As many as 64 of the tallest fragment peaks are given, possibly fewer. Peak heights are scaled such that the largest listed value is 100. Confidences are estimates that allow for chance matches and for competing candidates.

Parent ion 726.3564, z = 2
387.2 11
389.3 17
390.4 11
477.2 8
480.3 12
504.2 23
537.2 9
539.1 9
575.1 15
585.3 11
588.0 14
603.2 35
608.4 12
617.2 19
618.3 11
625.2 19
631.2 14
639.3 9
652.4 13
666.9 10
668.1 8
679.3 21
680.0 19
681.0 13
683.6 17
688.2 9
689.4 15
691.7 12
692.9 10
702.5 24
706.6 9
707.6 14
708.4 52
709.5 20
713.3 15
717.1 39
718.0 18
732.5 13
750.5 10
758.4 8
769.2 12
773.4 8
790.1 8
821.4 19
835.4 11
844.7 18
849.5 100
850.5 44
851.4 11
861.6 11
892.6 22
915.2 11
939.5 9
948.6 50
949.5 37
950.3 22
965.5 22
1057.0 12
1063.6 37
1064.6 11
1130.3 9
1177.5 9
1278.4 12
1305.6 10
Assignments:
  702.5 y6
  849.5 y7 +F
  948.6 y8 +V
  1063.6 y9 +D
  504.2 b4
  603.2 b5 +V
  750.5 b6 +F
  821.4 b7 +A
  1305.6 b11
  585.3 b5-H2O
  389.3 y3 or b3
  717.1 precursor-H2O(2+)
  850.5 y7 iso1
  949.5 y8 iso1
  1064.6 y9 iso1
Top hit: N[Deamidated]SWDVFAEILEK
Match confidence: 98%
Other possibilities: none
Mass error: +0.2 ppm
Organism: Ceratopteris richardii

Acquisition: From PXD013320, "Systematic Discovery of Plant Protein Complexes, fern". Sample from Ceratopteris richardii. Experimental condition: run type: fraction series; material: frond extract; extract: native extract, size exclusion chromatography. Proteins were subjected to digestion with trypsin. Measurements were performed with Orbitrap Fusion as the instrument. MS2 resolution: low (0.5 m/z tolerance).